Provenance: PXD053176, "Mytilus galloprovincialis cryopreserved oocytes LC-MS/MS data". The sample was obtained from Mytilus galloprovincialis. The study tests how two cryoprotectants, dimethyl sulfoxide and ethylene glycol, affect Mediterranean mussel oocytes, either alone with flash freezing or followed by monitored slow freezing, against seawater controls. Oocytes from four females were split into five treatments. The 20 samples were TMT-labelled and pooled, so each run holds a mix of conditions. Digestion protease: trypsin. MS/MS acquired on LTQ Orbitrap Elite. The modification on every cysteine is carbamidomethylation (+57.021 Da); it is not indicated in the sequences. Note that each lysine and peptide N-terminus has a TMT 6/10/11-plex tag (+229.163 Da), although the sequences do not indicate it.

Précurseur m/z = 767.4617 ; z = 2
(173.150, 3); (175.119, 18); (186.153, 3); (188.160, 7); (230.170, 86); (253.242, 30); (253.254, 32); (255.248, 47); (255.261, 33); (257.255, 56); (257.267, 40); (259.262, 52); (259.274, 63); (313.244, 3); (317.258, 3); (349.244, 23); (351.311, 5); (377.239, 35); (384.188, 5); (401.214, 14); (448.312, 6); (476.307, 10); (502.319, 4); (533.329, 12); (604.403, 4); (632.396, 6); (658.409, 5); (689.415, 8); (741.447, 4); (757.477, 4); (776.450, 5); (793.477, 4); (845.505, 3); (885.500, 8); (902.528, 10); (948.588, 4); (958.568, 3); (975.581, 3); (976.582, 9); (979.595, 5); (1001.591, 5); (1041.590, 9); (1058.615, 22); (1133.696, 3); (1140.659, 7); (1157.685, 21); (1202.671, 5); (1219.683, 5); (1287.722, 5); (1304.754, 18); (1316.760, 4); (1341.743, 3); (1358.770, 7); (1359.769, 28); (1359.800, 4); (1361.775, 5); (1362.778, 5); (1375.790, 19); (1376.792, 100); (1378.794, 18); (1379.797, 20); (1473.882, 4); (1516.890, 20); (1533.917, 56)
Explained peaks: y1 at 175.119, intact tag at 230.170, a1 at 349.244, b1 at 377.239, y3-NH3 at 384.188, y3 at 401.214, a2 at 448.312, b2 at 476.307, internal-GSK at 502.319, b3 at 533.329, a4 at 604.403, b4 at 632.396, b5 at 689.415, y4-NH3 at 741.447, b6 at 776.450, y5 at 845.505, y6-NH3 at 885.500, y6 at 902.528, y7 at 1001.591, y8-NH3 at 1041.590, y8 at 1058.615, y9-NH3 at 1140.659, y9 at 1157.685, b9 at 1359.800, parent at 1533.917
Peptide: FVGVGSKPER [0.99]
Mods: only the fixed ones
Monoisotopic mass: 1532.9081 Da
Explained intensity: 36%
Taxon: Mytilus galloprovincialis
Measured neutral mass: 1532.909 Da